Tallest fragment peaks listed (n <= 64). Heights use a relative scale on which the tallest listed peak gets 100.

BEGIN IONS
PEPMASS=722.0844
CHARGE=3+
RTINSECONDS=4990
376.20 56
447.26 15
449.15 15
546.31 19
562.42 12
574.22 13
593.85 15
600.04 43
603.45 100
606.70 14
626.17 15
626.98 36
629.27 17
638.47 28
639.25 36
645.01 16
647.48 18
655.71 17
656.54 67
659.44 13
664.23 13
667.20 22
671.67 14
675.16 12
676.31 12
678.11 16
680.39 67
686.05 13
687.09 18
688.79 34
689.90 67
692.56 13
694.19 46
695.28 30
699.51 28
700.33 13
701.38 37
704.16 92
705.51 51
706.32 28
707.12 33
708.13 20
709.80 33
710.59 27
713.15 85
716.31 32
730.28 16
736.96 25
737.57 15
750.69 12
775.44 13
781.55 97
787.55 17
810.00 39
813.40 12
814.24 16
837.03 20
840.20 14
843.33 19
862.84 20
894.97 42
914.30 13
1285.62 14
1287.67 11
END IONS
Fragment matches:
ion	m/z
y1	376.20
y2	546.31
y14+++	593.85
y3	603.45
b9++	639.25
b12++	781.55
y5	787.55
b13++	810.00
b14++	894.97
Proposed sequence: (tmt)-RTDIFGVEETAIGK(ac)K(tmt) - firm, 99%
PTMs: a TMT 6/10/11-plex tag on the N-terminus, acetylation on K14 and a TMT 6/10/11-plex tag on K15
Molecular formula: C91[13C]8H164N22[15N]2O29
Calculated mass: 2163.2305 Da
Precursor mass error: +0.4 ppm
Intensity explained: 23%
Cleavages seen: 6 of 14
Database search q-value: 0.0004
Protein: Splicing factor 3A subunit 1 (SF3A1, Q15459)
Position in protein: 473-487
Taxon: Homo sapiens
Precursor neutral mass: 2163.231 Da

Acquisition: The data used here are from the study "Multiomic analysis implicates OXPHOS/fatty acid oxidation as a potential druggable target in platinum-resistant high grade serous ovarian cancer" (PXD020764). The sample originates from Homo sapiens. Recorded for this sample: material: cells; health: high grade serous ovarian cancer; extract: acetyl-lysine peptide enrichment (acetylome); multiplexed conditions: cell line pairs (platinum-sensitive and resistant), carboplatin 8 h, 24 h or vehicle, plus bridge channel. Proteolysis: trypsin. MS2 spectra: CID, acquired on Orbitrap Fusion. The fragment scans are low resolution (about ±0.5 m/z).